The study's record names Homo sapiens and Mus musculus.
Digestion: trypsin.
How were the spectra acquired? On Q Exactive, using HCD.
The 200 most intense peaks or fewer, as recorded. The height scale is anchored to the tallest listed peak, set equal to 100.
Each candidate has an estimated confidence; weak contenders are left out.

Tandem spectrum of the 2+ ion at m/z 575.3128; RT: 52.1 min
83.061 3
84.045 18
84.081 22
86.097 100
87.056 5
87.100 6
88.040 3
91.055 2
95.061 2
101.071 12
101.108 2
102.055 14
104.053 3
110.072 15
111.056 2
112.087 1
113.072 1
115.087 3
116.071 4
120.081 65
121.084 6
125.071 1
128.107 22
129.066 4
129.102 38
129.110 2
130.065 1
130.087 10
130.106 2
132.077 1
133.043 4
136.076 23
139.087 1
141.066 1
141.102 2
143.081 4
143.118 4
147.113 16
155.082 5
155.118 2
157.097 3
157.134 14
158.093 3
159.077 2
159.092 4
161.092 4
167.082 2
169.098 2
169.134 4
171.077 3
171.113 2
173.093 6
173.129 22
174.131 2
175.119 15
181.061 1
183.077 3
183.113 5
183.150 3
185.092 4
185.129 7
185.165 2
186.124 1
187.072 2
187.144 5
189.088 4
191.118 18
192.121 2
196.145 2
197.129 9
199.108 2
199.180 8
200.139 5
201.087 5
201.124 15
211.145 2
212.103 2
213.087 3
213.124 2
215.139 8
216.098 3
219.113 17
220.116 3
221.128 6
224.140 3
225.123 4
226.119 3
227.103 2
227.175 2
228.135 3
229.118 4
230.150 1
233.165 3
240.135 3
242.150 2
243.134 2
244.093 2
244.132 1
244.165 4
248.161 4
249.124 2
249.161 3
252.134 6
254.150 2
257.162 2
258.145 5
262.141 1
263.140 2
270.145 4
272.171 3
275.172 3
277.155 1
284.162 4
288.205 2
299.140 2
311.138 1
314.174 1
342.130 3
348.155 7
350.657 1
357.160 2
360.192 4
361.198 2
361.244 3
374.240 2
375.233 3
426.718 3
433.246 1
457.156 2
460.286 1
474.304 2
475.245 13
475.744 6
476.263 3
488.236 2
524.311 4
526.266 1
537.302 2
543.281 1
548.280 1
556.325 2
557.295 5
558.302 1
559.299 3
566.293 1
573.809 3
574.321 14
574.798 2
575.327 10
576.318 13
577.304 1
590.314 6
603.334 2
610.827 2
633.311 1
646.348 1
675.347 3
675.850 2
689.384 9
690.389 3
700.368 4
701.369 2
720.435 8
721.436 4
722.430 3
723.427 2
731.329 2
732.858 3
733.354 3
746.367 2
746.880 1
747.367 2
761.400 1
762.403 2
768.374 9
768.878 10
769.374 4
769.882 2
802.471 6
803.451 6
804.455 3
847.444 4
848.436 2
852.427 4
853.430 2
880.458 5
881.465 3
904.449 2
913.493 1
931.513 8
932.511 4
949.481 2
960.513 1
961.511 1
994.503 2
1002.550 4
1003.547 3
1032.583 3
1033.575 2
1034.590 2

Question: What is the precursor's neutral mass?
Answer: 1148.611 Da, i.e. (m/z − 1.00728) × 2.

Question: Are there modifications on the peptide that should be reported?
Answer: The answer is no.

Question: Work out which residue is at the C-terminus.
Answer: Lysine (K)

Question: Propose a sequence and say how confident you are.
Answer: FAEIVNTLDK - 99%

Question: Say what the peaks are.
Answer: imm E-H2O at 84.045; imm K-NH3 at 84.081; imm L/I at 86.097; imm N at 87.056; imm L/I isotope at 87.100; imm D at 88.040; imm K at 101.108; imm E at 102.055; imm F at 120.081; imm F isotope at 121.084; y1-H2O at 129.102; y1-NH3 at 130.087; y1 at 147.113; a2 at 191.118; a2 isotope at 192.121; b2 at 219.113; b2 isotope at 220.116; y2-H2O at 244.132; y2 at 262.141; internal-AEI at 314.174; b3 at 348.155; y4 at 476.263; y5 at 590.314; y6 at 689.384; y6 isotope at 690.389; y7 at 802.471; y8-H2O at 913.493; y8 at 931.513; y8 isotope at 932.511; y9 at 1002.550; y9 isotope at 1003.547

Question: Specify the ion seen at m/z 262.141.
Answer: The signal at m/z 262.141 is annotated y2: the last 2 residues (DK), charge 1+.

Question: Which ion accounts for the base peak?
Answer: The peak at m/z 86.097 is the ion imm L/I, which here means the immonium ion of leucine or isoleucine.